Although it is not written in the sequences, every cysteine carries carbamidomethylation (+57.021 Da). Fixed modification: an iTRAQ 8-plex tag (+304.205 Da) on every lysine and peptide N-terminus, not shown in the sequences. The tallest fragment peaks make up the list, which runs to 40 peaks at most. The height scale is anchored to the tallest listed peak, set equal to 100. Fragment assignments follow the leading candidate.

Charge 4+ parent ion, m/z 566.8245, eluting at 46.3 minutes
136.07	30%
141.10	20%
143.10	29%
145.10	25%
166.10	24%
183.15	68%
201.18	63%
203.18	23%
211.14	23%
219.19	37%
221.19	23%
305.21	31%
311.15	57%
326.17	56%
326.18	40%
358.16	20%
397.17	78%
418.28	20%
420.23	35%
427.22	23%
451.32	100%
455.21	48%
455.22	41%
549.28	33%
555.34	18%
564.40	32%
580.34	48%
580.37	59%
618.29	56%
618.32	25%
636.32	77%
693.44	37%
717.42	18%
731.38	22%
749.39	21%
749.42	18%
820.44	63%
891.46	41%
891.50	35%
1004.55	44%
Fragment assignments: 451.32 (y1) | 580.37 (y2) | 693.44 (y3) | 420.23 (b1) | 549.28 (b2) | 636.32 (b3) | 749.39 (b4) | 820.44 (b5) | 891.46 (b6) | 1004.55 (b7) | 618.29 (b3-18) | 731.38 (b4-18) | 326.17 (int. PID) | 358.16 (int. IDE) | 305.21 (whole tag)
Peptide call: DESIAALPIDELIEK (confident)
Elemental formula: C87[13C]14H170N22[15N]2O33; Theoretical neutral mass: 2263.2773 Da; Error: -3.7 ppm; Intensity explained: 44%; Bond coverage: 10 of 14; Precursor neutral mass: 2263.269 Da; Order taken from the database: P8-L12

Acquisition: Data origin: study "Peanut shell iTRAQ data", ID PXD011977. The sample material stems from Arachis hypogaea. Conditions of this sample: run type: fraction series; material: shell; extract: high-pH reversed-phase peptide fraction; itraq channels: mixed treatment conditions. Digest: trypsin. Data were collected on TripleTOF 5600.